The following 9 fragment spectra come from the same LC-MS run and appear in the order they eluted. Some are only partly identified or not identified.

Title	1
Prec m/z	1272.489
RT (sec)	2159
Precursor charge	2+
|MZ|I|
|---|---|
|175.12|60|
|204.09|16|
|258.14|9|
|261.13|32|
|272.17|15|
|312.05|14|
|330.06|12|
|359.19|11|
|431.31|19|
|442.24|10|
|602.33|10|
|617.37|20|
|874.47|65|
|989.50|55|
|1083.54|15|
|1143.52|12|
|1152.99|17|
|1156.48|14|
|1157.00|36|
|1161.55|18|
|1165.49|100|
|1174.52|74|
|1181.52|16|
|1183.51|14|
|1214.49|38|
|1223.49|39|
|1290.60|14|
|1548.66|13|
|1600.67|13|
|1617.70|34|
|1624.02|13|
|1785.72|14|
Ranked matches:
1. TGVTS[Phospho]TSDS[Phospho]EEEGDDQEGEKKR [40%]
2. TGVTSTS[Phospho]DS[Phospho]EEEGDDQEGEKKR [25%]
3. TGVTST[Phospho]SDS[Phospho]EEEGDDQEGEKKR [20%]
Peak annotations, taking the likeliest candidate: {"y7": 874.47, "y1": 175.12, "y8": 989.50, "prec-H3PO4 2+": 1223.49, "y14-H3PO4": 1617.70, "y5": 617.37, "y3": 431.31, "y10": 1161.55, "y11": 1290.60, "y13": 1548.66, "b4": 359.19, "b3": 258.14}

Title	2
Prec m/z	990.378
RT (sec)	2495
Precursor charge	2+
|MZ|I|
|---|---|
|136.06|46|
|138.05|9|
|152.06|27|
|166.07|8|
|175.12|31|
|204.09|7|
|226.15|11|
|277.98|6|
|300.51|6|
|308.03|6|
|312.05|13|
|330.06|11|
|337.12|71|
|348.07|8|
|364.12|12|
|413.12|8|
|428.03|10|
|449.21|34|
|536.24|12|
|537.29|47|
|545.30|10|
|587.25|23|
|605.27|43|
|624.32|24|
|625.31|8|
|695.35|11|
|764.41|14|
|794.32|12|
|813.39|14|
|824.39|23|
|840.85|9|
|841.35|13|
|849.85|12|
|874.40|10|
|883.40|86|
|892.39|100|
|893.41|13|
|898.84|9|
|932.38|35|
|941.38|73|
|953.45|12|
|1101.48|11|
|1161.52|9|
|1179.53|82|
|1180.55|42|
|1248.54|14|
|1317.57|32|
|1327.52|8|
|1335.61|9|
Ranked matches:
1. LSEHS[Phospho]S[Phospho]PEEEASPHQR [60%]
2. LS[Phospho]EHSS[Phospho]PEEEASPHQR [40%]
Peak annotations, taking the likeliest candidate: {"y10": 1179.53, "prec-H3PO4 2+": 941.38, "y4": 537.29, "b4-H2O": 449.21, "y1": 175.12, "y5": 624.32, "y7": 824.39, "y11-H3PO4": 1248.54, "y14-H3PO4 2+": 841.35, "b5-H3PO4": 536.24, "y8": 953.45, "y6": 695.35, "y10-H2O": 1161.52}

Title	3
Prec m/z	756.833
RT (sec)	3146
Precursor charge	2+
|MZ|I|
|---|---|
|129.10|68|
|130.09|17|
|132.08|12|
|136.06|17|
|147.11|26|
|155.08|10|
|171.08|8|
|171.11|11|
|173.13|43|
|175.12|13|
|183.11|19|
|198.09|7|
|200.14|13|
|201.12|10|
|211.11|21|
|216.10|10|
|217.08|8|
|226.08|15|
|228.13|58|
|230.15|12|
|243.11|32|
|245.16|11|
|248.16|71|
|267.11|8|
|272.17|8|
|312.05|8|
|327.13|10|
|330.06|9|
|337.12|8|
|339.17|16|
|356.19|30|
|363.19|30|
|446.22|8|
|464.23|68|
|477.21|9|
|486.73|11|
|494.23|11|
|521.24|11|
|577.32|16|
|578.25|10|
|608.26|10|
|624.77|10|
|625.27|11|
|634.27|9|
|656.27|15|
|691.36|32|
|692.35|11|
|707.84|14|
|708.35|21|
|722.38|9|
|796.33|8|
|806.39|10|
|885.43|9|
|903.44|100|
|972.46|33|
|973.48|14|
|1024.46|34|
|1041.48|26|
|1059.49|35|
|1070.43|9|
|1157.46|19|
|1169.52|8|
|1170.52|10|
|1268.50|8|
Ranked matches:
1. LNQSS[Phospho]PDNITDTK [99%]
Peak annotations: {"y8": 903.44, "y2": 248.16, "y4": 464.23, "y1-H2O": 129.10, "b2": 228.13, "y10-H3PO4": 1059.49, "y9-H3PO4": 972.46, "int NQ": 243.11, "y6": 691.36, "b3": 356.19, "y3": 363.19, "y1": 147.11, "b2-NH3": 211.11, "y10": 1157.46, "y1-NH3": 130.09, "b3-NH3": 339.17, "y5": 577.32, "prec-H3PO4 2+": 707.84, "a2": 200.14, "y2-H2O": 230.15, "y9-H3PO4 2+": 486.73, "int PDN": 327.13, "y7": 806.39, "int QS": 216.10, "y9": 1070.43, "y11-H2O 2+": 634.27, "y8-H2O": 885.43, "y4-H2O": 446.22, "y11-NH3": 1268.50, "int TD": 217.08, "int QS-H2O": 198.09}

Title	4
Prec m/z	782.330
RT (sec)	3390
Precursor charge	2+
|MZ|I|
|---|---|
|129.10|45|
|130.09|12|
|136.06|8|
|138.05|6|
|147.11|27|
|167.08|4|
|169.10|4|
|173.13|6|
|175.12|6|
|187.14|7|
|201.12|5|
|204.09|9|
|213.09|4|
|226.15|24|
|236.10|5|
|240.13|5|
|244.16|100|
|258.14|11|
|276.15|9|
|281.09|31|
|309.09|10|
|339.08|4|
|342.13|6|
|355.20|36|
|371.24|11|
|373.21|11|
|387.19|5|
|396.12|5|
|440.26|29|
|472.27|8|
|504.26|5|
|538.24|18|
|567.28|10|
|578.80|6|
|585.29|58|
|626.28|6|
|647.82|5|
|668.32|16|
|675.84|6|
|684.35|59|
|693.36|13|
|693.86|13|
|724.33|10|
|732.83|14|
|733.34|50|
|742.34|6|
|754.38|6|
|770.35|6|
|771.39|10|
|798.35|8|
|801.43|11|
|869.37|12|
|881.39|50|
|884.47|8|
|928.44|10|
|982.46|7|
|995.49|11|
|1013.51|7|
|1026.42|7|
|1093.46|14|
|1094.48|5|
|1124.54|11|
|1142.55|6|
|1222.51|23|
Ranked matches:
1. TIRS[Phospho]PYT[Phospho]PDEPK [99%]
Peak annotations: {"y2": 244.16, "y5": 585.29, "b7-H3PO4": 881.39, "prec-H3PO4 2+": 733.34, "y1-H2O": 129.10, "y3-H2O": 355.20, "b4-H3PO4": 440.26, "y1": 147.11, "y2-H2O": 226.15, "b10-H3PO4": 1222.51, "b4": 538.24, "y6-H3PO4": 668.32, "b9-H3PO4": 1093.46, "y1-NH3": 130.09, "b3": 371.24, "y3": 373.21, "y5-H2O": 567.28, "y8-H3PO4": 928.44, "b6": 798.35, "a2": 187.14, "y8": 1026.42, "y10-H3PO4 2+": 626.28, "int PDE": 342.13, "a6": 770.35, "int PD": 213.09}

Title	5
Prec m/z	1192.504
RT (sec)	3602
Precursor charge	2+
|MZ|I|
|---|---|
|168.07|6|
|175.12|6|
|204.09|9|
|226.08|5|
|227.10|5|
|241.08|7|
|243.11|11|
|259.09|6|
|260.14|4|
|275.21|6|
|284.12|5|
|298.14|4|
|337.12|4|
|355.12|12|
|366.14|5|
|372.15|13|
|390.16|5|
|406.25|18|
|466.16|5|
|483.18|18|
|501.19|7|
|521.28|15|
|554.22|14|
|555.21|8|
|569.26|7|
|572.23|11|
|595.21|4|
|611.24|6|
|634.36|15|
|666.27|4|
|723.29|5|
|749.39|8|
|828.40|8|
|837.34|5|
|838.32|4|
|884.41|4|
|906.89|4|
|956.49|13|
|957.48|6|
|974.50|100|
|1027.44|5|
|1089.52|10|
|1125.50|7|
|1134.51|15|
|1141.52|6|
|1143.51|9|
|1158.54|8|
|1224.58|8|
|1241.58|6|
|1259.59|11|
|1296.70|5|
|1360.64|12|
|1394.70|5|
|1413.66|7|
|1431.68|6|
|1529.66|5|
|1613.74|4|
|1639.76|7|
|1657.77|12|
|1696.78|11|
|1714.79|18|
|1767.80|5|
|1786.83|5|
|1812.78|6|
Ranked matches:
1. EENQAGPEATTS[Phospho]DPQDLDMKK [85%]
2. EENQAGPEATT[Phospho]SDPQDLDMKK [10%]
Peak annotations, taking the likeliest candidate: {"y8": 974.50, "y3": 406.25, "y16-H3PO4": 1714.79, "b4-H2O": 483.18, "y5": 634.36, "y4": 521.28, "b5-H2O": 554.22, "y8-H2O": 956.49, "int ENQ": 372.15, "y15-H3PO4": 1657.77, "y12-H3PO4": 1360.64, "b3-H2O": 355.12, "b5": 572.23, "y11-H3PO4": 1259.59, "int NQ": 243.11, "y9": 1089.52, "prec-H3PO4 2+": 1143.51, "y6": 749.39, "b5-NH3": 555.21, "y10-H3PO4": 1158.54, "b4": 501.19, "int PQDLD": 569.26, "b2-H2O": 241.08, "b2": 259.09, "y13-H3PO4": 1431.68, "y8-NH3": 957.48, "b6-H2O": 611.24, "y2": 275.21, "y16": 1812.78, "int GPE": 284.12, "b10": 1027.44, "b8-H2O": 837.34, "y13": 1529.66, "int PE": 227.10, "y16 2+": 906.89, "int MK": 260.14, "b8-NH3": 838.32, "int PEA": 298.14}

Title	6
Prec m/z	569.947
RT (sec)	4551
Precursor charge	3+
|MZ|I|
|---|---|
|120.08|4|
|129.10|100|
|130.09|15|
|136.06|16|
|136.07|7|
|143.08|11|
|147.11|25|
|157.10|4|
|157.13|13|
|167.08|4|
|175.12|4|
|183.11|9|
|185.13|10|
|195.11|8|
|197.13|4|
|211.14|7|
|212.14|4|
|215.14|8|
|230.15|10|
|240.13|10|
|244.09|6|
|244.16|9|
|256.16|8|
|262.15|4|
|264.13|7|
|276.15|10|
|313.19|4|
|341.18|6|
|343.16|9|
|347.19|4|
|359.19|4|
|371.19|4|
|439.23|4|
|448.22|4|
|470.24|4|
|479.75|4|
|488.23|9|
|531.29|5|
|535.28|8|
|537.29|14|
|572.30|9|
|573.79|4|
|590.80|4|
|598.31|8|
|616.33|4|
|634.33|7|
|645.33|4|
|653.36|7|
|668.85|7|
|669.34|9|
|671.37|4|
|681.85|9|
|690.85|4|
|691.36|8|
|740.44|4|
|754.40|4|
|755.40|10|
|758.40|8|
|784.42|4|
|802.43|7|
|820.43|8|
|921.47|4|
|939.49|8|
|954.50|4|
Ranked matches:
1. TKENVVHS[Phospho]VTSVAEK [95%]
Peak annotations: {"y1-H2O": 129.10, "y1": 147.11, "y1-NH3": 130.09, "prec-H3PO4 3+": 537.29, "b2": 230.15, "y2": 276.15, "int ENV": 343.16, "b5": 572.30, "y9-H3PO4": 939.49, "b6-H2O": 653.36, "y8-H3PO4": 802.43, "b3-H2O": 341.18, "y3": 347.19, "b6": 671.37, "y9-H3PO4 2+": 470.24, "b2-H2O": 212.14, "y13-H3PO4 2+": 690.85, "y6-H2O": 616.33, "b8-H3PO4 2+": 439.23, "int NVV": 313.19, "b3": 359.19}

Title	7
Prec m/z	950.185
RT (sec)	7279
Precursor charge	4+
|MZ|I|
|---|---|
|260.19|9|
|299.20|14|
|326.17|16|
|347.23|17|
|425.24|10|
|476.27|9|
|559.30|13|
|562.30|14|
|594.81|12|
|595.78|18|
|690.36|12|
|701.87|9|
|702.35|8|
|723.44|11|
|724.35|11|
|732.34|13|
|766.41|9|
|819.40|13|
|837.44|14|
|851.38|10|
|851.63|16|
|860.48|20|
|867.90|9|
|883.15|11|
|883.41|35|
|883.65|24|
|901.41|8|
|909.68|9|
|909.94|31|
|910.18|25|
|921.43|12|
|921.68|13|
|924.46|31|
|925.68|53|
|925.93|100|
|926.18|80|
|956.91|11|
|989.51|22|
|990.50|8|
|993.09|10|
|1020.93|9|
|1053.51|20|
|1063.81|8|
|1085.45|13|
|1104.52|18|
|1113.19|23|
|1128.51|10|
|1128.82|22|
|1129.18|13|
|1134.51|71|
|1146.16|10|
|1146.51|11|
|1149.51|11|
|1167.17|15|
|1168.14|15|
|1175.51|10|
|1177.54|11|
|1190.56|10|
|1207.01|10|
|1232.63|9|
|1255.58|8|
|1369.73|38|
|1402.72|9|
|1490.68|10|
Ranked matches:
1. VAKPDLVHQEAVDKEESYES[Phospho]SGEHESLTM[Oxidation]ESLK [40%]
2. VAKPDLVHQEAVDKEES[Phospho]YESSGEHESLTM[Oxidation]ESLK [40%]
3. VAKPDLVHQEAVDKEESYESS[Phospho]GEHESLTM[Oxidation]ESLK [15%]
Peak annotations, taking the likeliest candidate: {"prec-H3PO4 4+ M+1": 925.93, "prec-H3PO4 4+ M+2": 926.18, "prec-H3PO4 4+": 925.68, "y8": 924.46, "y9-CH4SO": 989.51, "y9": 1053.51, "b8": 860.48, "y10 2+": 595.78, "y3": 347.23, "int PDL": 326.17, "y30 3+": 1167.17, "int PDLVH": 562.30, "y7": 837.44, "b3": 299.20, "y19-H3PO4 2+": 1085.45, "y13 2+": 732.34, "b10 2+": 559.30, "b11 2+": 594.81, "b7": 723.44, "y6": 724.35, "y20-H3PO4 2+": 1149.51, "y21-H3PO4 2+": 1207.01, "y10": 1190.56, "int PDLV": 425.24, "b13": 1402.72, "y2": 260.19, "y18-H3PO4 2+": 1020.93, "y4": 476.27, "b13 2+": 701.87, "b23-H3PO4 2+": 1255.58}

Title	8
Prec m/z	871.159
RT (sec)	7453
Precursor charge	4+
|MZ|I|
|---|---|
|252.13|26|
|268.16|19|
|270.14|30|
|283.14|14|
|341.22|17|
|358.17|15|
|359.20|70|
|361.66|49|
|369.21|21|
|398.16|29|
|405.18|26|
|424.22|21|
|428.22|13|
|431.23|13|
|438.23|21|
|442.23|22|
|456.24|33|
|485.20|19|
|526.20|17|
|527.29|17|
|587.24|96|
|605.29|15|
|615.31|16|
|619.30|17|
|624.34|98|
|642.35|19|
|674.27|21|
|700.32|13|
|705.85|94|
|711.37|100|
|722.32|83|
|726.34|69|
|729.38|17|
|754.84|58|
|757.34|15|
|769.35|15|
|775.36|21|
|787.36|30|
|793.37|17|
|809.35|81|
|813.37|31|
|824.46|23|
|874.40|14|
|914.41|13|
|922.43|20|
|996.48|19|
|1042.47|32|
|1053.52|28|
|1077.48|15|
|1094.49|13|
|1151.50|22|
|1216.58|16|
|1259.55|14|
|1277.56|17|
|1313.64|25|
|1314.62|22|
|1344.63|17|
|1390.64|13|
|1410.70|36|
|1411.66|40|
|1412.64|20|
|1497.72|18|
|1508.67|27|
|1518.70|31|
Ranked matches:
1. SSPGLYTSPGQDSLQPTAVSPPYGGDISPVS[Phospho]PSR [99%]
Peak annotations: {"y7-H3PO4": 711.37, "y6-H3PO4": 624.34, "int PPYGGD": 587.24, "y14-H3PO4 2+": 705.85, "y6": 722.32, "y7": 809.35, "y3": 359.20, "y14 2+": 754.84, "y6 2+": 361.66, "y14-H3PO4": 1410.70, "int PTAVS": 456.24, "b15": 1518.70, "int PTA": 270.14, "int PGQD": 398.16, "y11-H3PO4": 1053.52, "y14": 1508.67, "y7 2+": 405.18, "int PTA-H2O": 252.13, "y13-H3PO4": 1313.64, "y8-H3PO4": 824.46, "y11": 1151.50, "b5": 442.23, "b8-H2O": 775.36, "int PTAV": 369.21, "b5-H2O": 424.22, "y8": 922.43, "int PGL": 268.16, "int PGQDS": 485.20, "y15-H3PO4": 1497.72, "y5-H3PO4": 527.29, "b13": 1277.56, "b8": 793.37, "int PGLYTS": 619.30, "y4": 526.20, "y12-H3PO4": 1216.58, "int PPY": 358.17, "b6": 605.29, "y17-H2O 2+": 874.40, "b13-H2O": 1259.55, "int PGQ": 283.14, "b14": 1390.64, "int PGLY": 431.23, "y4-H3PO4": 428.22}

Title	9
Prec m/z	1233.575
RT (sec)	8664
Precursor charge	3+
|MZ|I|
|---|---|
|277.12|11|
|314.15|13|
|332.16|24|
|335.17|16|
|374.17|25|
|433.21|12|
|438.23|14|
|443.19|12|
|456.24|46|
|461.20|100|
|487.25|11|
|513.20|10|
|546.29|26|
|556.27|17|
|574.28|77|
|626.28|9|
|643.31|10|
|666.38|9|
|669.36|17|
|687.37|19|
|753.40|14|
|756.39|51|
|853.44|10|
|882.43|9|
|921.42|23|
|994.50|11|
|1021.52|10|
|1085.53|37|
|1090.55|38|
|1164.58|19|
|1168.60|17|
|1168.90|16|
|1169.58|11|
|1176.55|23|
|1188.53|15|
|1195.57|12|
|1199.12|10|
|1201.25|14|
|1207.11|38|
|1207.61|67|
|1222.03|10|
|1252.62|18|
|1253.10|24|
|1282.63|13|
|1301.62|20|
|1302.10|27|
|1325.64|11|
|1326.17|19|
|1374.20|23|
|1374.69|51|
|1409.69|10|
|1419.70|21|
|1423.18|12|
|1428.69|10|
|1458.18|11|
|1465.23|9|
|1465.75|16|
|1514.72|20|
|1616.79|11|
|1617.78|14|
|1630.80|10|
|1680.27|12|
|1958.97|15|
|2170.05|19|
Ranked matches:
1. SPFEIIS[Phospho]PPAS[Phospho]PPEMVGQRVPSAPGQESPIPDPK [90%]
Peak annotations: {"b4": 461.20, "b5": 574.28, "y23 2+ M+1": 1207.61, "b7-H3PO4": 756.39, "y4": 456.24, "y23 2+": 1207.11, "a5": 546.29, "int PFE": 374.17, "b3": 332.16, "y14": 1419.70, "b6": 687.37, "y11": 1164.58, "b6-H2O": 669.36, "b5-H2O": 556.27, "b11-H3PO4": 1188.53, "y7": 753.40, "y4-H2O": 438.23, "b3-H2O": 314.15, "b4-H2O": 443.19, "y27 2+": 1423.18, "a4": 433.21, "int PFEI": 487.25, "int FE": 277.12, "b8-H3PO4": 853.44, "y6": 666.38}

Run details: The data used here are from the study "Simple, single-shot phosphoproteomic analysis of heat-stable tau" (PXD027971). Species listed for the study: Macaca mulatta and Rattus norvegicus. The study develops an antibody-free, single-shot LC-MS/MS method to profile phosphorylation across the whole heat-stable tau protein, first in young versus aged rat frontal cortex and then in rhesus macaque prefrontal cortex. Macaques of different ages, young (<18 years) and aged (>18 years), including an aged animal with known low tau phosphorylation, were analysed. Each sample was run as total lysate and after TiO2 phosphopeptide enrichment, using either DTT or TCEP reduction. Recorded for this sample: material: dorsolateral prefrontal cortex; time: 25.3 years of age; age group: aged; extract: heat-stable fraction, TiO2 phosphopeptide enrichment. Proteins were proteolysed with trypsin. Which instrument? Q Exactive.